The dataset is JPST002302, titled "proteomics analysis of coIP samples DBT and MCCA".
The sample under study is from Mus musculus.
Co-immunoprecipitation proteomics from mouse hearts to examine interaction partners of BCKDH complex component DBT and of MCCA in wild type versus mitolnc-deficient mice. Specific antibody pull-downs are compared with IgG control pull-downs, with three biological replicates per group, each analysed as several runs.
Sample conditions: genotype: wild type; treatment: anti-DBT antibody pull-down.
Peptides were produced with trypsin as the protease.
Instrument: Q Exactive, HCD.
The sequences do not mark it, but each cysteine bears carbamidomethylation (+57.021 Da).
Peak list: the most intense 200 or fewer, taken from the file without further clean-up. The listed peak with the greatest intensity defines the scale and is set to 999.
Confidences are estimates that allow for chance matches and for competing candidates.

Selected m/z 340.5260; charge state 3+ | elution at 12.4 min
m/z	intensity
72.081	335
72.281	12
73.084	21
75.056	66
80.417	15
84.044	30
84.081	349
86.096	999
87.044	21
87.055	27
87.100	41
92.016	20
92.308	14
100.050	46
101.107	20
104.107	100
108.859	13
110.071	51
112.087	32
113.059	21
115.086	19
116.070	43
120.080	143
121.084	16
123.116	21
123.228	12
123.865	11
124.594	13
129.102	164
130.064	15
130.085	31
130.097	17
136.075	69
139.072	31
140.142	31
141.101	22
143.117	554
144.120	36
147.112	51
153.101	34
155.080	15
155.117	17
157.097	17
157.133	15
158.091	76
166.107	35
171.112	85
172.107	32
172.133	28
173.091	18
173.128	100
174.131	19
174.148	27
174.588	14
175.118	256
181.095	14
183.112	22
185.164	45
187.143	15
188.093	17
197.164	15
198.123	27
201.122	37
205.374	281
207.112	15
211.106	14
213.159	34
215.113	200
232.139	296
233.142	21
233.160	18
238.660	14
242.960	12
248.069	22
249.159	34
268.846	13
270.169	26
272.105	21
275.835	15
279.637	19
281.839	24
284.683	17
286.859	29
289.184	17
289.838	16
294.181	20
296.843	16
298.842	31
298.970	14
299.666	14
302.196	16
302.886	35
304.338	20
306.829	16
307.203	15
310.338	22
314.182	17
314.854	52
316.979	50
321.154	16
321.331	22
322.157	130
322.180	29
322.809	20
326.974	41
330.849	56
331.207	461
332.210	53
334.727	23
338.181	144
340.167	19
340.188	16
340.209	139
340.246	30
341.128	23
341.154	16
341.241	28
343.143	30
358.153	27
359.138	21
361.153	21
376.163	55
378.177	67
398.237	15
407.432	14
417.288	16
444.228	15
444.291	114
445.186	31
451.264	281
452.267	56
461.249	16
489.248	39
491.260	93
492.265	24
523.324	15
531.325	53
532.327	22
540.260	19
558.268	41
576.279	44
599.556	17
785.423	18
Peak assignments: 175.118 -> y1 +R, 232.139 -> y2 +G, 331.207 -> y3 +V, 166.107 -> y3++, 444.291 -> y4 +L, 531.325 -> y5 +S, 376.163 -> b3 +KCS, 489.248 -> b4 +L, 576.279 -> b5 +S, 158.091 -> y1-NH3, 215.113 -> y2-NH3, 314.182 -> y3-NH3, 272.105 -> b2-NH3, 358.153 -> b3-H2O, 359.138 -> b3-NH3, 558.268 -> b5-H2O, 279.637 -> b5-H2O++, 101.107 -> a1, 461.249 -> a4, 129.102 -> int(VG-CO), 157.097 -> int(VG), 173.128 -> int(SL-CO), 183.112 -> int(SL-H2O), 185.164 -> int(LV-CO), 201.122 -> int(SL), 213.159 -> int(LV), 248.069 -> int(CS), 343.143 -> int(CSL-H2O), 361.153 -> int(CSL), 72.081 -> V immonium, 84.081 -> K-NH3 immonium, 86.096 -> L/I immonium, 112.087 -> R-NH3 immonium, 73.084 -> V immonium isotope, 87.100 -> L/I immonium isotope, 174.131 -> int(SL-CO) isotope, 233.142 -> y2 isotope, 332.210 -> y3 isotope, 532.327 -> y5 isotope
Best candidate: KCSLSLVGR
Conf.: 99%
Lower-ranked matches: none
Chemical formula: C42H78N14O13S
Precursor mass error: -3.1 ppm
Bond coverage: 6 of 8
Measured neutral mass: 1018.556 Da
Order not shown by the fragments: K1-S3